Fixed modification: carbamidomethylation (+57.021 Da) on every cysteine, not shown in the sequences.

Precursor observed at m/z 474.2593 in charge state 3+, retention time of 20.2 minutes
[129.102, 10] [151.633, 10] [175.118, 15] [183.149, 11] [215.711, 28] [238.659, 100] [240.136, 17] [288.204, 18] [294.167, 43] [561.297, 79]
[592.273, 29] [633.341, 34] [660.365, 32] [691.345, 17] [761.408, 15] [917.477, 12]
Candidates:
- RHPIEQVGSELR - very high, 99%
Mods: none
Chemical formula: C60H101N21O19
Calculated mass: 1419.7583 Da
Mass error: -1.5 ppm
Intensity explained: 53%
Bond coverage: 7 of 11
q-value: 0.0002
What each peak is:
y1	175.118
y2	288.204
b2	294.167
y5	561.297
b5	633.341
y6	660.365
b6	761.408
b8	917.477

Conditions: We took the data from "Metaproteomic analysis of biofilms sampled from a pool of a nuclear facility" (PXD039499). Recorded for this sample: organism: biofilm bacterial community (Sphingomonas, Caulobacter, Acidovorax); material: biofilm scraped from pool wall; setting: storage pool for radioactive materials in a nuclear facility. Enzymatic digestion was performed using trypsin. The mass spectrometer used for acquisition was Q Exactive HF.